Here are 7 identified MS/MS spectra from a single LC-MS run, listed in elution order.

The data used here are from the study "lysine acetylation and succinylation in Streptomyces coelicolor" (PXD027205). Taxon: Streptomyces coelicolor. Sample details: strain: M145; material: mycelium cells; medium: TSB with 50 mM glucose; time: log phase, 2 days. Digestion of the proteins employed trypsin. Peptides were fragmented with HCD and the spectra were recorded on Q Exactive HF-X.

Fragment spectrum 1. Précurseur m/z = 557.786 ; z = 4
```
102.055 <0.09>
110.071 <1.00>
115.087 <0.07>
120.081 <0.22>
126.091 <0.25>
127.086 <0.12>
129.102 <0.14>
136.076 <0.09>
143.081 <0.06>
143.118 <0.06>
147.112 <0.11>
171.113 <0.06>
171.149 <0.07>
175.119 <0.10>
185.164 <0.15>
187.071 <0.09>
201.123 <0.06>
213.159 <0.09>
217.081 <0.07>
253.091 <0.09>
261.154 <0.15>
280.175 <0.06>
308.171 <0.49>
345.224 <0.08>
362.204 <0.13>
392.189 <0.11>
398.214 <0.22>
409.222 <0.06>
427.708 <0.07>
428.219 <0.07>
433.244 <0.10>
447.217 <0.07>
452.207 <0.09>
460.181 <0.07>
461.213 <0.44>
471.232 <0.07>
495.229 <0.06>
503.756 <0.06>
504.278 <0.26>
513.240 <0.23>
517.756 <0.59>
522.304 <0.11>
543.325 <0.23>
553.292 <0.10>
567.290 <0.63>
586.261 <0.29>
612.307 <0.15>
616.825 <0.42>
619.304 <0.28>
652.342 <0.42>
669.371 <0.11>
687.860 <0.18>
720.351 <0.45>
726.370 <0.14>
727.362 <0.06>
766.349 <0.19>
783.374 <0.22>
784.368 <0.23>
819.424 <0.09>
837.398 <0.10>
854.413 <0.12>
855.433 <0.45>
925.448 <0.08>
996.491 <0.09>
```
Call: K[+42.0106]HYDPTHLVVAAAGNVDHNK
Match probability: 0.99
Intensity explained: 67%
Protein's organism: Streptomyces coelicolor
Observed mass: 2227.115 Da
Explained peaks:
```
102.055 <0.09> = n/a
110.071 <1.00> = imm(H)
115.087 <0.07> = int AA-CO
120.081 <0.22> = n/a
126.091 <0.25> = imm(K(ac)-NH3)
127.086 <0.12> = n/a
129.102 <0.14> = y1-H2O
136.076 <0.09> = imm(Y)
143.081 <0.06> = int AA
143.118 <0.06> = a1
147.112 <0.11> = y1
171.113 <0.06> = int VA
171.149 <0.07> = n/a
175.119 <0.10> = n/a
185.164 <0.15> = int LV-CO
187.071 <0.09> = n/a
201.123 <0.06> = n/a
213.159 <0.09> = int LV
217.081 <0.07> = n/a
253.091 <0.09> = int DH
261.154 <0.15> = y2
280.175 <0.06> = a2
308.171 <0.49> = b2
345.224 <0.08> = n/a
362.204 <0.13> = n/a
392.189 <0.11> = y7(2+)
398.214 <0.22> = y3
409.222 <0.06> = n/a
427.708 <0.07> = y8(2+)
428.219 <0.07> = n/a
433.244 <0.10> = n/a
447.217 <0.07> = n/a
452.207 <0.09> = b7-H2O(2+)
460.181 <0.07> = n/a
461.213 <0.44> = b7(2+)
471.232 <0.07> = b3
495.229 <0.06> = y4-H2O
503.756 <0.06> = n/a
504.278 <0.26> = n/a
513.240 <0.23> = y4
517.756 <0.59> = b8(2+)
522.304 <0.11> = n/a
543.325 <0.23> = n/a
553.292 <0.10> = n/a
567.290 <0.63> = b9(2+)
586.261 <0.29> = b4
612.307 <0.15> = y5
616.825 <0.42> = b10(2+)
619.304 <0.28> = n/a
652.342 <0.42> = b11(2+)
669.371 <0.11> = n/a
687.860 <0.18> = b12(2+)
720.351 <0.45> = n/a
726.370 <0.14> = n/a
727.362 <0.06> = n/a
766.349 <0.19> = b6-H2O
783.374 <0.22> = y7
784.368 <0.23> = b6
819.424 <0.09> = n/a
837.398 <0.10> = n/a
854.413 <0.12> = y8
855.433 <0.45> = n/a
925.448 <0.08> = y9
996.491 <0.09> = y10
```

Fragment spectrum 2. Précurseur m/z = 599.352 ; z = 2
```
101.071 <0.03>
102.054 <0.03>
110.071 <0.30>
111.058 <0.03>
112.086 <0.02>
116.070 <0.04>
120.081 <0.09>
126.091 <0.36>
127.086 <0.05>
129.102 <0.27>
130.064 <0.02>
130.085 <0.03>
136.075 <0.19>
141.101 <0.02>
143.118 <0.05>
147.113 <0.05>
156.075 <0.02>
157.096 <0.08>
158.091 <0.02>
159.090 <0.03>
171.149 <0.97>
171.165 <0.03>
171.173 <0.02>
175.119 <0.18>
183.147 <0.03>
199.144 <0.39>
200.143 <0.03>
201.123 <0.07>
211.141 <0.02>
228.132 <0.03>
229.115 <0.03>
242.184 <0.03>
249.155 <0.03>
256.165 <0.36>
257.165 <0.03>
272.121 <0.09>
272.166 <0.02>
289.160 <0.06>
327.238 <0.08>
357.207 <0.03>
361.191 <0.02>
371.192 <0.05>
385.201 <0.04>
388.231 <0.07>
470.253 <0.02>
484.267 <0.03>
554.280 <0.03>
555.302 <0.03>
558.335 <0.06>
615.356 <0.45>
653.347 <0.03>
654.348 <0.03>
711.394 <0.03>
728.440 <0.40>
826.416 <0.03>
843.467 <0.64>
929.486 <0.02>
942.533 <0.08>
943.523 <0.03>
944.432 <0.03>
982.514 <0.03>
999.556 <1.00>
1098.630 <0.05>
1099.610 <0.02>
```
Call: VVGVDLGK[+42.0106]VNR
Match probability: 0.99
Intensity explained: 76%
Protein's organism: Streptomyces coelicolor
Observed mass: 1196.689 Da
Explained peaks:
```
101.071 <0.03> = n/a
102.054 <0.03> = n/a
110.071 <0.30> = n/a
111.058 <0.03> = n/a
112.086 <0.02> = imm(R-NH3)
116.070 <0.04> = n/a
120.081 <0.09> = n/a
126.091 <0.36> = imm(K(ac)-NH3)
127.086 <0.05> = n/a
129.102 <0.27> = int VG-CO
130.064 <0.02> = n/a
130.085 <0.03> = n/a
136.075 <0.19> = n/a
141.101 <0.02> = n/a
143.118 <0.05> = imm(K(ac))
147.113 <0.05> = n/a
156.075 <0.02> = n/a
157.096 <0.08> = int VG
158.091 <0.02> = y1-NH3
159.090 <0.03> = n/a
171.149 <0.97> = a2
171.165 <0.03> = n/a
171.173 <0.02> = n/a
175.119 <0.18> = y1
183.147 <0.03> = n/a
199.144 <0.39> = b2
200.143 <0.03> = n/a
201.123 <0.07> = n/a
211.141 <0.02> = n/a
228.132 <0.03> = int GK[+42.0106]
229.115 <0.03> = n/a
242.184 <0.03> = n/a
249.155 <0.03> = n/a
256.165 <0.36> = b3
257.165 <0.03> = n/a
272.121 <0.09> = int GVD
272.166 <0.02> = n/a
289.160 <0.06> = y2
327.238 <0.08> = n/a
357.207 <0.03> = n/a
361.191 <0.02> = n/a
371.192 <0.05> = int VGVD
385.201 <0.04> = n/a
388.231 <0.07> = y3
470.253 <0.02> = n/a
484.267 <0.03> = n/a
554.280 <0.03> = n/a
555.302 <0.03> = n/a
558.335 <0.06> = y4
615.356 <0.45> = y5
653.347 <0.03> = n/a
654.348 <0.03> = n/a
711.394 <0.03> = n/a
728.440 <0.40> = y6
826.416 <0.03> = n/a
843.467 <0.64> = y7
929.486 <0.02> = n/a
942.533 <0.08> = y8
943.523 <0.03> = n/a
944.432 <0.03> = n/a
982.514 <0.03> = n/a
999.556 <1.00> = y9
1098.630 <0.05> = y10
1099.610 <0.02> = n/a
```

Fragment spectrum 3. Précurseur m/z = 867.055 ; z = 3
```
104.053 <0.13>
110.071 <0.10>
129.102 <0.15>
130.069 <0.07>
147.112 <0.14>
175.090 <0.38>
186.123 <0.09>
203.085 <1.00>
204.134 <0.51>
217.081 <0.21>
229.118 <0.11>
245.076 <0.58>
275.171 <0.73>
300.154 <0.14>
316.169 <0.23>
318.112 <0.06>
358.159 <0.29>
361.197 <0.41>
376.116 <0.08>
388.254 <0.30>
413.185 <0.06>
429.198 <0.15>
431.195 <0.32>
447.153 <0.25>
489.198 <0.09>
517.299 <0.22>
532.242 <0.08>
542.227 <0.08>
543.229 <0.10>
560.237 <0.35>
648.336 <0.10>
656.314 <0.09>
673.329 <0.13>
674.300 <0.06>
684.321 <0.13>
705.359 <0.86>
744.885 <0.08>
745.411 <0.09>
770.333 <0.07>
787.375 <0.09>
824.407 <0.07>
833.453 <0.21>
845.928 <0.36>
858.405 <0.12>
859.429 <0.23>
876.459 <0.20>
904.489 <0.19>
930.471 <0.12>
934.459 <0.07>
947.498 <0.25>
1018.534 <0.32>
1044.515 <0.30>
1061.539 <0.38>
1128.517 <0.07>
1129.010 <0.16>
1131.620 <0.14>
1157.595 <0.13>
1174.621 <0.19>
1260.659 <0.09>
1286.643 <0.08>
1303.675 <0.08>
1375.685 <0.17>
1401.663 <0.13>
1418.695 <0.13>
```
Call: DEVSDDEYHELYK[+42.0106]HIAHDWR
Match probability: 0.90
Intensity explained: 13%
Protein's organism: Streptomyces coelicolor
Observed mass: 2598.143 Da
Explained peaks:
```
104.053 <0.13> = n/a
110.071 <0.10> = imm(H)
129.102 <0.15> = n/a
130.069 <0.07> = n/a
147.112 <0.14> = n/a
175.090 <0.38> = n/a
186.123 <0.09> = n/a
203.085 <1.00> = n/a
204.134 <0.51> = n/a
217.081 <0.21> = a2
229.118 <0.11> = n/a
245.076 <0.58> = b2
275.171 <0.73> = n/a
300.154 <0.14> = n/a
316.169 <0.23> = n/a
318.112 <0.06> = n/a
358.159 <0.29> = n/a
361.197 <0.41> = y2
376.116 <0.08> = n/a
388.254 <0.30> = n/a
413.185 <0.06> = n/a
429.198 <0.15> = n/a
431.195 <0.32> = n/a
447.153 <0.25> = n/a
489.198 <0.09> = n/a
517.299 <0.22> = n/a
532.242 <0.08> = n/a
542.227 <0.08> = n/a
543.229 <0.10> = n/a
560.237 <0.35> = n/a
648.336 <0.10> = n/a
656.314 <0.09> = n/a
673.329 <0.13> = n/a
674.300 <0.06> = n/a
684.321 <0.13> = y5
705.359 <0.86> = n/a
744.885 <0.08> = n/a
745.411 <0.09> = n/a
770.333 <0.07> = n/a
787.375 <0.09> = n/a
824.407 <0.07> = n/a
833.453 <0.21> = n/a
845.928 <0.36> = n/a
858.405 <0.12> = n/a
859.429 <0.23> = n/a
876.459 <0.20> = n/a
904.489 <0.19> = n/a
930.471 <0.12> = n/a
934.459 <0.07> = y7
947.498 <0.25> = n/a
1018.534 <0.32> = n/a
1044.515 <0.30> = n/a
1061.539 <0.38> = n/a
1128.517 <0.07> = y17(2+)
1129.010 <0.16> = y17(2+) M+1
1131.620 <0.14> = n/a
1157.595 <0.13> = n/a
1174.621 <0.19> = n/a
1260.659 <0.09> = n/a
1286.643 <0.08> = n/a
1303.675 <0.08> = n/a
1375.685 <0.17> = n/a
1401.663 <0.13> = n/a
1418.695 <0.13> = n/a
```

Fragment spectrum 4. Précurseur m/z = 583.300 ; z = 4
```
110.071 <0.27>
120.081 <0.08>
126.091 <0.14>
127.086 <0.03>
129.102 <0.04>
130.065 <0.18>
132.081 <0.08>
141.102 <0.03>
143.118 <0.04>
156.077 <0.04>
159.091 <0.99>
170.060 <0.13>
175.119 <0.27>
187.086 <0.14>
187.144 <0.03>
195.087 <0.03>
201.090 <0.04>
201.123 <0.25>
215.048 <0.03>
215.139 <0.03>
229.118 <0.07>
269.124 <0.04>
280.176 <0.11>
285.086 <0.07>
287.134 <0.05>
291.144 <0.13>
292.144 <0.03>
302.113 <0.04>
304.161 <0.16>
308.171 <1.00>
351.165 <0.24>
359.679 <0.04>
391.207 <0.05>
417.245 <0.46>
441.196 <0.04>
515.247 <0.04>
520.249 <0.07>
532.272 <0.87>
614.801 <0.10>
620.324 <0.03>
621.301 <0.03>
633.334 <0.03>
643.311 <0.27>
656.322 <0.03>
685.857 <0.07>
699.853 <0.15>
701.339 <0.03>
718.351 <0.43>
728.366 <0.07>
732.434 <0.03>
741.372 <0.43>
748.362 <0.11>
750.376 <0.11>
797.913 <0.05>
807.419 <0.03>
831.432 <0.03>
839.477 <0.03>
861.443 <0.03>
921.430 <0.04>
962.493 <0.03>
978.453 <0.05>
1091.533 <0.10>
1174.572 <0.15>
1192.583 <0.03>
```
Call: K[+42.0106]HPDLDITEHGLTLWDLER
Match probability: 0.99
Intensity explained: 82%
Protein's organism: Streptomyces coelicolor
Observed mass: 2329.171 Da
Explained peaks:
```
110.071 <0.27> = imm(H)
120.081 <0.08> = n/a
126.091 <0.14> = imm(K(ac)-NH3)
127.086 <0.03> = n/a
129.102 <0.04> = n/a
130.065 <0.18> = n/a
132.081 <0.08> = n/a
141.102 <0.03> = n/a
143.118 <0.04> = a1
156.077 <0.04> = n/a
159.091 <0.99> = imm(W)
170.060 <0.13> = n/a
175.119 <0.27> = y1
187.086 <0.14> = n/a
187.144 <0.03> = int IT-CO
195.087 <0.03> = int HG
201.090 <0.04> = n/a
201.123 <0.25> = int DL-CO
215.048 <0.03> = n/a
215.139 <0.03> = int IT
229.118 <0.07> = int DL
269.124 <0.04> = n/a
280.176 <0.11> = a2
285.086 <0.07> = n/a
287.134 <0.05> = y2-NH3
291.144 <0.13> = b2-NH3
292.144 <0.03> = n/a
302.113 <0.04> = int WD
304.161 <0.16> = y2
308.171 <1.00> = b2
351.165 <0.24> = y5-NH3(2+)
359.679 <0.04> = y5(2+)
391.207 <0.05> = n/a
417.245 <0.46> = y3
441.196 <0.04> = int PDLD
515.247 <0.04> = y4-NH3
520.249 <0.07> = b4
532.272 <0.87> = y4
614.801 <0.10> = b10(2+)
620.324 <0.03> = y10(2+)
621.301 <0.03> = n/a
633.334 <0.03> = b5
643.311 <0.27> = b11(2+)
656.322 <0.03> = n/a
685.857 <0.07> = n/a
699.853 <0.15> = b12(2+)
701.339 <0.03> = n/a
718.351 <0.43> = y5
728.366 <0.07> = n/a
732.434 <0.03> = n/a
741.372 <0.43> = b13-H2O(2+)
748.362 <0.11> = b6
750.376 <0.11> = b13(2+)
797.913 <0.05> = b14-H2O(2+)
807.419 <0.03> = n/a
831.432 <0.03> = y6
839.477 <0.03> = n/a
861.443 <0.03> = b7
921.430 <0.04> = n/a
962.493 <0.03> = b8
978.453 <0.05> = n/a
1091.533 <0.10> = b9
1174.572 <0.15> = n/a
1192.583 <0.03> = n/a
```

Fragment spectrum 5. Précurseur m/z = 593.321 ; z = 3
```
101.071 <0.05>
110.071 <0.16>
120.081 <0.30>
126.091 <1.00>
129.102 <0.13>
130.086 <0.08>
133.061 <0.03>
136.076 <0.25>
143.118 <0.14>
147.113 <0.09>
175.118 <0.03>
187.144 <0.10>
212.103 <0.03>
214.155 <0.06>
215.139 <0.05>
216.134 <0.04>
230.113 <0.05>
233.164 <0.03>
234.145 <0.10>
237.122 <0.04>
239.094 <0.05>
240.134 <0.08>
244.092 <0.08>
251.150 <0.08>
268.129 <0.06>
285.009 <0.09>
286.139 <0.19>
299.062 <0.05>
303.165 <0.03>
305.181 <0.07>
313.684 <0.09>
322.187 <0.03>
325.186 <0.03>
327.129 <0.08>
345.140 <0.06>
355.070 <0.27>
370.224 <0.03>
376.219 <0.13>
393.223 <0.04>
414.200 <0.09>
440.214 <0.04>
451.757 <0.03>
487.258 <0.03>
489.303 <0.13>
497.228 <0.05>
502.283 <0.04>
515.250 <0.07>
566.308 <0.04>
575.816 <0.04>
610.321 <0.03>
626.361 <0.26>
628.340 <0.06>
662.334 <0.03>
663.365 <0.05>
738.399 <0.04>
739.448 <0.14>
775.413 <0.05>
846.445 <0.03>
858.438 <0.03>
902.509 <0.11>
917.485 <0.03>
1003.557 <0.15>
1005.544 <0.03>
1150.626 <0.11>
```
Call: K[+42.0106]DQTLFTYLHLAASK
Match probability: 0.99
Intensity explained: 80%
Protein's organism: Streptomyces coelicolor
Observed mass: 1776.941 Da
Explained peaks:
```
101.071 <0.05> = imm(Q)
110.071 <0.16> = imm(H)
120.081 <0.30> = imm(F)
126.091 <1.00> = imm(K(ac)-NH3)
129.102 <0.13> = y1-H2O
130.086 <0.08> = y1-NH3
133.061 <0.03> = n/a
136.076 <0.25> = imm(Y)
143.118 <0.14> = a1
147.113 <0.09> = y1
175.118 <0.03> = n/a
187.144 <0.10> = int TL-CO
212.103 <0.03> = int QT-H2O
214.155 <0.06> = n/a
215.139 <0.05> = int TL
216.134 <0.04> = y2-H2O
230.113 <0.05> = int QT
233.164 <0.03> = n/a
234.145 <0.10> = y2
237.122 <0.04> = n/a
239.094 <0.05> = n/a
240.134 <0.08> = n/a
244.092 <0.08> = int DQ
251.150 <0.08> = int LH
268.129 <0.06> = b2-H2O
285.009 <0.09> = n/a
286.139 <0.19> = b2
299.062 <0.05> = n/a
303.165 <0.03> = n/a
305.181 <0.07> = y3
313.684 <0.09> = y6(2+)
322.187 <0.03> = int HLA
325.186 <0.03> = n/a
327.129 <0.08> = int DQT-H2O
345.140 <0.06> = int DQT
355.070 <0.27> = n/a
370.224 <0.03> = y7(2+)
376.219 <0.13> = y4
393.223 <0.04> = int HLAA
414.200 <0.09> = b3
440.214 <0.04> = n/a
451.757 <0.03> = y8(2+)
487.258 <0.03> = n/a
489.303 <0.13> = y5
497.228 <0.05> = n/a
502.283 <0.04> = y9(2+)
515.250 <0.07> = b4
566.308 <0.04> = n/a
575.816 <0.04> = y10(2+)
610.321 <0.03> = b5-H2O
626.361 <0.26> = y6
628.340 <0.06> = n/a
662.334 <0.03> = n/a
663.365 <0.05> = n/a
738.399 <0.04> = y13-NH3(2+)
739.448 <0.14> = y7
775.413 <0.05> = n/a
846.445 <0.03> = n/a
858.438 <0.03> = b7-H2O
902.509 <0.11> = y8
917.485 <0.03> = n/a
1003.557 <0.15> = y9
1005.544 <0.03> = n/a
1150.626 <0.11> = y10
```

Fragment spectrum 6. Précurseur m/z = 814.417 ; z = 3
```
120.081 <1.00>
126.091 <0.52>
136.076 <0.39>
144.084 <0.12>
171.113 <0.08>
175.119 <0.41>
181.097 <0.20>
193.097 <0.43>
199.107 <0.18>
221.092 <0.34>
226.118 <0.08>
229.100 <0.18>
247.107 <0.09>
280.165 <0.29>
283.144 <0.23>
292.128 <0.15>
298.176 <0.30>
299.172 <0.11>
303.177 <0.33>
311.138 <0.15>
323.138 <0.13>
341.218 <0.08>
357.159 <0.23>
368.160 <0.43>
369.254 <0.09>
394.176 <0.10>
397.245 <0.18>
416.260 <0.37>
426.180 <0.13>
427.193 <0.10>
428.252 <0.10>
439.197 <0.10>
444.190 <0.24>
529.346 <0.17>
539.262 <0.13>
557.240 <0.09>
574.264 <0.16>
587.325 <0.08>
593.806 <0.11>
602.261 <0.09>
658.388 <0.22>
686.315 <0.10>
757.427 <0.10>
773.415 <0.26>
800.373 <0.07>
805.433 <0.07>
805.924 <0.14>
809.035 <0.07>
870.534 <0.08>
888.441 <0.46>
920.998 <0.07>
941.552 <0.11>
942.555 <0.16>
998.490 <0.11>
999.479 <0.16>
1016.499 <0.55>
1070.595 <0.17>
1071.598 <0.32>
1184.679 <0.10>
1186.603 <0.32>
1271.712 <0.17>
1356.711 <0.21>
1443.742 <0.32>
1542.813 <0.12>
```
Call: GYFYAPTVVSGLK[+42.0106]QDDEIIQR
Match probability: 0.99
Intensity explained: 71%
Protein's organism: Streptomyces coelicolor
Observed mass: 2440.229 Da
Explained peaks:
```
120.081 <1.00> = imm(F)
126.091 <0.52> = imm(K(ac)-NH3)
136.076 <0.39> = imm(Y)
144.084 <0.12> = n/a
171.113 <0.08> = int GL
175.119 <0.41> = y1
181.097 <0.20> = int PT-H2O
193.097 <0.43> = a2
199.107 <0.18> = int PT
221.092 <0.34> = b2
226.118 <0.08> = n/a
229.100 <0.18> = n/a
247.107 <0.09> = n/a
280.165 <0.29> = int PTV-H2O
283.144 <0.23> = int YF-CO
292.128 <0.15> = n/a
298.176 <0.30> = int PTV
299.172 <0.11> = int K[+42.0106]Q
303.177 <0.33> = y2
311.138 <0.15> = int YF
323.138 <0.13> = n/a
341.218 <0.08> = int GLK[+42.0106]
357.159 <0.23> = n/a
368.160 <0.43> = b3
369.254 <0.09> = n/a
394.176 <0.10> = n/a
397.245 <0.18> = int PTVV
416.260 <0.37> = y3
426.180 <0.13> = n/a
427.193 <0.10> = n/a
428.252 <0.10> = int SGLK[+42.0106]
439.197 <0.10> = n/a
444.190 <0.24> = n/a
529.346 <0.17> = y4
539.262 <0.13> = n/a
557.240 <0.09> = n/a
574.264 <0.16> = a5
587.325 <0.08> = n/a
593.806 <0.11> = y9(2+)
602.261 <0.09> = b5
658.388 <0.22> = y5
686.315 <0.10> = n/a
757.427 <0.10> = n/a
773.415 <0.26> = y6
800.373 <0.07> = n/a
805.433 <0.07> = n/a
805.924 <0.14> = n/a
809.035 <0.07> = n/a
870.534 <0.08> = n/a
888.441 <0.46> = y7
920.998 <0.07> = n/a
941.552 <0.11> = n/a
942.555 <0.16> = n/a
998.490 <0.11> = b9
999.479 <0.16> = y8-NH3
1016.499 <0.55> = y8
1070.595 <0.17> = n/a
1071.598 <0.32> = n/a
1184.679 <0.10> = n/a
1186.603 <0.32> = y9
1271.712 <0.17> = n/a
1356.711 <0.21> = y11
1443.742 <0.32> = y12
1542.813 <0.12> = y13
```

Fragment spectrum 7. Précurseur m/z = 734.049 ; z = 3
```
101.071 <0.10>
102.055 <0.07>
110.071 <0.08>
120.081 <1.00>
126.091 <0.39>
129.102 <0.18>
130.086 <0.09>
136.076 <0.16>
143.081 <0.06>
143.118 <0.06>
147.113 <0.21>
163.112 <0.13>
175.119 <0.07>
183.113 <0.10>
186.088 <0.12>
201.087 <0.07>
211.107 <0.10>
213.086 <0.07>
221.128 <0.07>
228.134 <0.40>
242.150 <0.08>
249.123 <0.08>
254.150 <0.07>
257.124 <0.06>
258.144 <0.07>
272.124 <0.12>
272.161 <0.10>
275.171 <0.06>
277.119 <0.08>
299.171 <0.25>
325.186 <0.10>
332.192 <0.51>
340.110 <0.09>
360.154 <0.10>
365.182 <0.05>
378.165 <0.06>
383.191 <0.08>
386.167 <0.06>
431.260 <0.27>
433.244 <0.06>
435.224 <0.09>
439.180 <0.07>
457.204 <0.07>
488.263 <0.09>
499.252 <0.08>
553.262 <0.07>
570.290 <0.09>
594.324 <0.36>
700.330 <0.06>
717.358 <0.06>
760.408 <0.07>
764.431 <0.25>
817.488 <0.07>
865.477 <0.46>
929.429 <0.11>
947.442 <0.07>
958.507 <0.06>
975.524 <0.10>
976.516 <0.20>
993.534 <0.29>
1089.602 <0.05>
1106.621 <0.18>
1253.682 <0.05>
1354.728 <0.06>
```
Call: LNAAEAFETFLQTK[+42.0106]YVGQK
Match probability: 0.99
Intensity explained: 88%
Protein's organism: Streptomyces coelicolor
Observed mass: 2199.125 Da
Explained peaks:
```
101.071 <0.10> = imm(Q)
102.055 <0.07> = imm(E)
110.071 <0.08> = n/a
120.081 <1.00> = imm(F)
126.091 <0.39> = imm(K(ac)-NH3)
129.102 <0.18> = y1-H2O
130.086 <0.09> = y1-NH3
136.076 <0.16> = imm(Y)
143.081 <0.06> = int AA
143.118 <0.06> = imm(K(ac))
147.113 <0.21> = y1
163.112 <0.13> = n/a
175.119 <0.07> = n/a
183.113 <0.10> = n/a
186.088 <0.12> = int NA
201.087 <0.07> = int AE
211.107 <0.10> = b2-NH3
213.086 <0.07> = n/a
221.128 <0.07> = int TF-CO
228.134 <0.40> = b2
242.150 <0.08> = int LQ
249.123 <0.08> = int TF
254.150 <0.07> = int TK[+42.0106]-H2O
257.124 <0.06> = int NAA
258.144 <0.07> = y2-NH3
272.124 <0.12> = int AAE
272.161 <0.10> = int TK[+42.0106]
275.171 <0.06> = y2
277.119 <0.08> = int FE
299.171 <0.25> = b3
325.186 <0.10> = n/a
332.192 <0.51> = y3
340.110 <0.09> = n/a
360.154 <0.10> = int FET-H2O
365.182 <0.05> = n/a
378.165 <0.06> = int FET
383.191 <0.08> = n/a
386.167 <0.06> = int NAAE
431.260 <0.27> = y4
433.244 <0.06> = y7(2+)
435.224 <0.09> = int TK[+42.0106]Y
439.180 <0.07> = n/a
457.204 <0.07> = n/a
488.263 <0.09> = y8-H2O(2+)
499.252 <0.08> = b5
553.262 <0.07> = b6-NH3
570.290 <0.09> = b6
594.324 <0.36> = y5
700.330 <0.06> = b7-NH3
717.358 <0.06> = b7
760.408 <0.07> = n/a
764.431 <0.25> = y6
817.488 <0.07> = n/a
865.477 <0.46> = y7
929.429 <0.11> = b9-H2O
947.442 <0.07> = b9
958.507 <0.06> = n/a
975.524 <0.10> = y8-H2O
976.516 <0.20> = y8-NH3
993.534 <0.29> = y8
1089.602 <0.05> = y9-NH3
1106.621 <0.18> = y9
1253.682 <0.05> = y10
1354.728 <0.06> = y11
```